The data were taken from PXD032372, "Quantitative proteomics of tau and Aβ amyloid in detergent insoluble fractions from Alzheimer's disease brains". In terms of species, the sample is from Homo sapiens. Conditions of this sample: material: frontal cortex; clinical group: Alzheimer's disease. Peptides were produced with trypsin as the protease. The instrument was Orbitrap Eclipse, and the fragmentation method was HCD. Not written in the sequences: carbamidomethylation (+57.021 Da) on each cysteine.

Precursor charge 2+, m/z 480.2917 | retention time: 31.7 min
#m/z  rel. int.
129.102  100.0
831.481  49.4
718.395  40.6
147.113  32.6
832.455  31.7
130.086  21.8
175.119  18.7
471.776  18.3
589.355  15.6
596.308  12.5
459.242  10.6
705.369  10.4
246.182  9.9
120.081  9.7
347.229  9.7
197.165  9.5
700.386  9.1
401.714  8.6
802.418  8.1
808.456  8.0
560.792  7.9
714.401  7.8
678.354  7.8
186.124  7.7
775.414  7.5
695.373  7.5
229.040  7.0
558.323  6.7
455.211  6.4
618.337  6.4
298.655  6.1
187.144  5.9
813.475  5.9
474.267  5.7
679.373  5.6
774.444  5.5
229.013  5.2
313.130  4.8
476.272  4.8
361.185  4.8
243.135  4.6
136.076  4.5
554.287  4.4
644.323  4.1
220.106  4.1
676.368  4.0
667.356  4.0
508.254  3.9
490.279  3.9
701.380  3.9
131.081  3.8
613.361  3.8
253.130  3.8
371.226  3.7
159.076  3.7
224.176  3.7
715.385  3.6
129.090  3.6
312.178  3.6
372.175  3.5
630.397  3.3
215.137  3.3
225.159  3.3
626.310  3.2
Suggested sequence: KLELETVK, high
Calculated monoisotopic mass: 958.5699 Da
Error: -1.1 ppm
Explained intensity: 55%
Cleavages seen: 7 of 7
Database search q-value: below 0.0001
Taxon: Homo sapiens
Observed mass: 958.569 Da
Peak labels: {"y1": 147.113, "y2": 246.182, "y3": 347.229, "y4": 476.272, "y5": 589.355, "y6": 718.395, "y7": 831.481, "b3": 371.226, "b5": 613.361, "b6": 714.401, "b7": 813.475, "y1-H2O": 129.102, "y1-NH3": 130.086, "y4-NH3": 459.242, "y6-H2O": 700.386, "y6-NH3": 701.380, "b2-H2O": 224.176, "b2-NH3": 225.159, "precursor-NH3++": 471.776, "internal-ELE": 372.175}